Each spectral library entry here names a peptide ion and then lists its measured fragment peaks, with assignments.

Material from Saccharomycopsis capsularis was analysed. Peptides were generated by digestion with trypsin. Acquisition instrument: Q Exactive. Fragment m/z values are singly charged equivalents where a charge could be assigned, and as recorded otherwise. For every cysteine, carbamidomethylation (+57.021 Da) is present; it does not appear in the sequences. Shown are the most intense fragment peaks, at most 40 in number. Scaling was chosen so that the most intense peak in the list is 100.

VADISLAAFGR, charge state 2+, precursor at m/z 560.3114
110.07   5 / 112.09   5 "R-NH3 immonium" / 120.08   20 "F immonium" / 129.10   8 / 130.09   6
136.08   5 / 143.12   45 "a2" / 147.11   9 / 158.09   5 "y1-NH3" / 171.11   42 "b2"
175.12   17 "y1" / 177.10   7 "FG-CO internal" / 185.16   18 / 189.16   7 / 201.12   32 "IS internal"
205.10   7 "FG internal" / 213.16   6 / 215.11   7 "y2-NH3" / 215.14   7 / 217.08   4
232.14   7 "y2" / 243.13   6 / 254.15   6 "SLA-H2O internal" / 272.16   12 "SLA internal" / 286.14   66 "b3"
298.14   6 "DIS-H2O internal" / 302.24   7 / 316.15   5 "DIS internal" / 362.18   9 "y3-NH3" / 371.23   7
379.21   8 "y3" / 450.25   23 "y4" / 521.28   49 "y5" / 634.37   21 "y6" / 675.34   4
721.40   100 "y7" / 834.48   16 "y8" / 835.47   5 / 949.51   44 "y9" / 1020.54   10 "y10"
Posterior probability: 0.99